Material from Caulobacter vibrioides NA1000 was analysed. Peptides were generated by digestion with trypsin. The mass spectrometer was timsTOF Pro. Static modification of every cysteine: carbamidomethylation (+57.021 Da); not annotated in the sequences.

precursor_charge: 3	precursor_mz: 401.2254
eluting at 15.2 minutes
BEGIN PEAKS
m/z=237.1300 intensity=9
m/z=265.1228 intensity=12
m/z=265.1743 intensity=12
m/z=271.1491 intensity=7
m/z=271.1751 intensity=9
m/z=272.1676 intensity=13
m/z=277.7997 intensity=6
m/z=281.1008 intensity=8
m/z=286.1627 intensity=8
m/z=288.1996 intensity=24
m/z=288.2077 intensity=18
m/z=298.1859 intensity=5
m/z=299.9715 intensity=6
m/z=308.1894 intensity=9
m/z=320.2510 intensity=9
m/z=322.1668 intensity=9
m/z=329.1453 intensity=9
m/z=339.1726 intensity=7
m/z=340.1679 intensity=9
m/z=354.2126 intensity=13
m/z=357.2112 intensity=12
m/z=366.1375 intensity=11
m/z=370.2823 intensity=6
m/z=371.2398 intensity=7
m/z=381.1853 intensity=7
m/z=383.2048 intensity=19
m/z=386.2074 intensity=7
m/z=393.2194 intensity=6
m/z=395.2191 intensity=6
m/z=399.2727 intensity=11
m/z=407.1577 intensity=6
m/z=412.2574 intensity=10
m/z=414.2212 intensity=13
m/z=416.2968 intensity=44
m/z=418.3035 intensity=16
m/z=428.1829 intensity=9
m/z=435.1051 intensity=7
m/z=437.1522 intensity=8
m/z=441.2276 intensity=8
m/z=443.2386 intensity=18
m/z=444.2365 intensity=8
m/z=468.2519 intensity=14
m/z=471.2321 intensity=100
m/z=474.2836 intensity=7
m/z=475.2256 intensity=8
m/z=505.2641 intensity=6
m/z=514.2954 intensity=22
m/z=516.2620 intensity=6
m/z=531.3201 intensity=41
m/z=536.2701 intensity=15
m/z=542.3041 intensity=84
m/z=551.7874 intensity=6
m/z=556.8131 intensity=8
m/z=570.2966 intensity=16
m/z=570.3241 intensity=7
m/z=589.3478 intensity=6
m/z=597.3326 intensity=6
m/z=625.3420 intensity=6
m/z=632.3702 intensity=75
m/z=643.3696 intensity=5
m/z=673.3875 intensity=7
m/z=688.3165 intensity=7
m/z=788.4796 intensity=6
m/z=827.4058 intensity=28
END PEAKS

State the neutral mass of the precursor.
Result 1200.654 Da; calc: (m/z − 1.00728) × 3.

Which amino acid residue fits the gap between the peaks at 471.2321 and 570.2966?
Gap of 99.0645 observed, consistent with residue mass 99.0684 for valine (V).

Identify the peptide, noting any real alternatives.
ARGEGVTDKIR
Posterior probability: 99%
Runners-up: n/a

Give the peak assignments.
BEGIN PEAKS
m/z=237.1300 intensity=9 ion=?
m/z=265.1228 intensity=12 ion=?
m/z=265.1743 intensity=12 ion=?
m/z=271.1491 intensity=7 ion=?
m/z=271.1751 intensity=9 ion=y2-NH3+
m/z=272.1676 intensity=13 ion=?
m/z=277.7997 intensity=6 ion=?
m/z=281.1008 intensity=8 ion=?
m/z=286.1627 intensity=8 ion=?
m/z=288.1996 intensity=24 ion=y2+
m/z=288.2077 intensity=18 ion=?
m/z=298.1859 intensity=5 ion=?
m/z=299.9715 intensity=6 ion=?
m/z=308.1894 intensity=9 ion=?
m/z=320.2510 intensity=9 ion=?
m/z=322.1668 intensity=9 ion=?
m/z=329.1453 intensity=9 ion=?
m/z=339.1726 intensity=7 ion=?
m/z=340.1679 intensity=9 ion=?
m/z=354.2126 intensity=13 ion=?
m/z=357.2112 intensity=12 ion=internal DKI
m/z=366.1375 intensity=11 ion=?
m/z=370.2823 intensity=6 ion=?
m/z=371.2398 intensity=7 ion=?
m/z=381.1853 intensity=7 ion=?
m/z=383.2048 intensity=19 ion=?
m/z=386.2074 intensity=7 ion=?
m/z=393.2194 intensity=6 ion=?
m/z=395.2191 intensity=6 ion=precursor-H2O+++
m/z=399.2727 intensity=11 ion=y3-NH3+
m/z=407.1577 intensity=6 ion=?
m/z=412.2574 intensity=10 ion=?
m/z=414.2212 intensity=13 ion=?
m/z=416.2968 intensity=44 ion=y3+
m/z=418.3035 intensity=16 ion=?
m/z=428.1829 intensity=9 ion=?
m/z=435.1051 intensity=7 ion=?
m/z=437.1522 intensity=8 ion=?
m/z=441.2276 intensity=8 ion=?
m/z=443.2386 intensity=18 ion=?
m/z=444.2365 intensity=8 ion=?
m/z=468.2519 intensity=14 ion=?
m/z=471.2321 intensity=100 ion=b5+
m/z=474.2836 intensity=7 ion=?
m/z=475.2256 intensity=8 ion=?
m/z=505.2641 intensity=6 ion=?
m/z=514.2954 intensity=22 ion=y4-NH3+
m/z=516.2620 intensity=6 ion=?
m/z=531.3201 intensity=41 ion=y4+
m/z=536.2701 intensity=15 ion=?
m/z=542.3041 intensity=84 ion=a6+
m/z=551.7874 intensity=6 ion=?
m/z=556.8131 intensity=8 ion=y10-H2O++
m/z=570.2966 intensity=16 ion=b6+
m/z=570.3241 intensity=7 ion=?
m/z=589.3478 intensity=6 ion=?
m/z=597.3326 intensity=6 ion=?
m/z=625.3420 intensity=6 ion=?
m/z=632.3702 intensity=75 ion=y5+
m/z=643.3696 intensity=5 ion=?
m/z=673.3875 intensity=7 ion=?
m/z=688.3165 intensity=7 ion=?
m/z=788.4796 intensity=6 ion=?
m/z=827.4058 intensity=28 ion=?
END PEAKS

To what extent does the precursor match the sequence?
That is an error of -2.6 ppm, since the calculated m/z is 401.2264.

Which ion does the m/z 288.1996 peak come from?
The peak at m/z 288.1996 is the ion y2+, which here means the last 2 residues (IR), charge 1+.

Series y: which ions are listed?
y2, y3, y4 and y5.

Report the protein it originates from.
Phosphonates-binding protein (CCNA_00367, A0A0H3C4D8), residues 213 to 223.